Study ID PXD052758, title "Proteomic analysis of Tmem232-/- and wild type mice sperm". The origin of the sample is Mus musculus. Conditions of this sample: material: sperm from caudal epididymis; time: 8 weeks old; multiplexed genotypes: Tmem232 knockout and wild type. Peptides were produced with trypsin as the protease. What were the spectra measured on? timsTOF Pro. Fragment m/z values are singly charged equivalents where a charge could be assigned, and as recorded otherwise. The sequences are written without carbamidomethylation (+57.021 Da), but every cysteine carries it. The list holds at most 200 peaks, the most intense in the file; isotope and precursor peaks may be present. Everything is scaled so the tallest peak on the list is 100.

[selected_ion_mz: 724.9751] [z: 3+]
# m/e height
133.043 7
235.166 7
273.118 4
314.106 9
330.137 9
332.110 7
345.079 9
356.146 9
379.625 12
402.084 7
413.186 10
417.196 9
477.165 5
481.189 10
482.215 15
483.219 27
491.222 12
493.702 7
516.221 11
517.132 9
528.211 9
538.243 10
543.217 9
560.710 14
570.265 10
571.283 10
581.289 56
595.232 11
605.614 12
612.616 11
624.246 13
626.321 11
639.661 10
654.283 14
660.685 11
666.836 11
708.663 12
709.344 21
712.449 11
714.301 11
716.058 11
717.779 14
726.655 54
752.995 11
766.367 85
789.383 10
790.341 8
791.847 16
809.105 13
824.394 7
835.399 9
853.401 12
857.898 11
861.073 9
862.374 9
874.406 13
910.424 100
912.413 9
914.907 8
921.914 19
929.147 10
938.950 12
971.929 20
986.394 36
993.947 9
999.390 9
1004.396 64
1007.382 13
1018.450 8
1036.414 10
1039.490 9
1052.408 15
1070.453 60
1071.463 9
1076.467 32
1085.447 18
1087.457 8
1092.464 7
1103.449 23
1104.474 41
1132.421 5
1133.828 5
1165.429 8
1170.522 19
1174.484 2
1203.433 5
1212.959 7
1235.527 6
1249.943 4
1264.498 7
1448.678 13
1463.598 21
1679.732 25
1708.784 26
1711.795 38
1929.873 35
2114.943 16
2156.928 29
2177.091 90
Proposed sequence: DDTYVHDGTVCGSGQVCFR
How sure: confident, 99%
Monoisotopic mass: 2171.9001 Da; Mass error: +1.6 ppm; Bonds covered: 11 of 18; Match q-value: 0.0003; Protein match: A disintegrin and metallopeptidase domain 3 (Adam3, F8VQ03); Location: 590-608; Taxon: Mus musculus; Precursor neutral mass: 2171.903 Da; Order taken from the database: Y4-V5, H6-T9, C17-R19
Interpreted peaks: 482.215 [y3]; 581.289 [y4]; 709.344 [y5]; 766.367 [y6]; 853.401 [y7]; 910.424 [y8]; 1070.453 [y9]; 790.341 [y14++]; 971.929 [y17++]; 332.110 [b3]; 1004.396 [b9]; 1103.449 [b10]; 835.399 [y7-H2O]; 912.413 [y16-H2O++]; 477.165 [b4-H2O]; 986.394 [b9-H2O]; 493.702 [b9-H2O++]; 1085.447 [b10-H2O]; 273.118 [internal-SGQ]; 133.043 [imm. C(cam)]; 1071.463 [y9 isotope]